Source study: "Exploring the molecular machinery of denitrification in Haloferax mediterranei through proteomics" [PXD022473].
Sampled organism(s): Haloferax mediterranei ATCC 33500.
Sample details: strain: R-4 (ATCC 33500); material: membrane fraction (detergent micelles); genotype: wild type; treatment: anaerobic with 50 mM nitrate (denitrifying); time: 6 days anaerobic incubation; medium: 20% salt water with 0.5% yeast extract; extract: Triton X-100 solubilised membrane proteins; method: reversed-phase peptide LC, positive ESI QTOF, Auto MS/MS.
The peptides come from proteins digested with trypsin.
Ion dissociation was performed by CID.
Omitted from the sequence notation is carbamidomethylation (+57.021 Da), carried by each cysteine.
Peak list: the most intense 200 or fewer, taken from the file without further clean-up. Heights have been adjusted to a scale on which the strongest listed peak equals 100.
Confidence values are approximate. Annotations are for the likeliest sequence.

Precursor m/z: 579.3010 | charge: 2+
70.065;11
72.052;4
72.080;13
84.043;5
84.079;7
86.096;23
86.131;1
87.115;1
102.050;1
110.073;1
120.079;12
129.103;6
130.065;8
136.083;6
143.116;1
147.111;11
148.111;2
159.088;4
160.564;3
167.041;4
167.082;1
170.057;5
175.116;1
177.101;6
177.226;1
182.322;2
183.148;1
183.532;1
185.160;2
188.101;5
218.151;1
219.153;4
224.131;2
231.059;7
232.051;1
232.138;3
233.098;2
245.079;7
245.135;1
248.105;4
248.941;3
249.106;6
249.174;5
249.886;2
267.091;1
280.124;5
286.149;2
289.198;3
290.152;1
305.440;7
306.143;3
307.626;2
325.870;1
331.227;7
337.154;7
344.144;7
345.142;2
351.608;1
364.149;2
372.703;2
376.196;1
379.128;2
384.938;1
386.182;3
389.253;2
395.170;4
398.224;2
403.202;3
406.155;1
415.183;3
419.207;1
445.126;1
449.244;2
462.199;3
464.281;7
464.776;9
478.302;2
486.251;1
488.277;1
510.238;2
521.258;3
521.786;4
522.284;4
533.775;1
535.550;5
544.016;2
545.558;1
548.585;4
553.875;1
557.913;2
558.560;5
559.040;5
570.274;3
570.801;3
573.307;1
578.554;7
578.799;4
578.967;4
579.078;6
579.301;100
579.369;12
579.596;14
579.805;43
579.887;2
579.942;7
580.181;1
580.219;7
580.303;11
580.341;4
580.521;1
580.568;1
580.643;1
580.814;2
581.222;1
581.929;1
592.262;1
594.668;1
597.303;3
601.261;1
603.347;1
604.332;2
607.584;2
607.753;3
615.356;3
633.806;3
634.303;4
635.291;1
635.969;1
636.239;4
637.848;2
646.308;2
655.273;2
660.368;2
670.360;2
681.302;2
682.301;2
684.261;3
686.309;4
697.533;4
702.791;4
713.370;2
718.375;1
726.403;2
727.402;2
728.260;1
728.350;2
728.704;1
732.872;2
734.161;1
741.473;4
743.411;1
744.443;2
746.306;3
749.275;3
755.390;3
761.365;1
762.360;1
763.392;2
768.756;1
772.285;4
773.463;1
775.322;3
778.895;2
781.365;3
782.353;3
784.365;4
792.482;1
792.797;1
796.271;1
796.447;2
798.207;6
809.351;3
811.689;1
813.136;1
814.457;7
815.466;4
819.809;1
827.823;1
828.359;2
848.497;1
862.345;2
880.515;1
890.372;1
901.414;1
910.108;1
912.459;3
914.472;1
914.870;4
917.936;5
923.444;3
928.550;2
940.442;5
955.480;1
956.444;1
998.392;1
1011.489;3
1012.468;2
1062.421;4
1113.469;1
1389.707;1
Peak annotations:
147.11: y1 +K
218.15: y2 +A
331.23: y3 +L
478.30: y4 +F
615.36: y5 +H
743.41: y6 +Q
814.46: y7 +A
464.28: y8++ +L
521.79: y9++ +D
231.06: b2 +DD
344.14: b3 +L
415.18: b4 +A
940.44: b8
1011.49: b9 +A
129.10: y1-H2O
726.40: y6-NH3
809.35: b7-H2O
923.44: b8-NH3
912.46: a8
579.30: parent++
84.04: imm. Q-NH3
84.08: imm. K-NH3
86.10: imm. L/I
110.07: imm. H
120.08: imm. F
522.28: y9++ 13C
579.81: parent++ 13C
815.47: y7 13C
Call: DDLAQHFLAK, near certain, 99%
Modifications: none | Precursor error: -0.2 ppm | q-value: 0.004 | Termini: one end was not made by the enzyme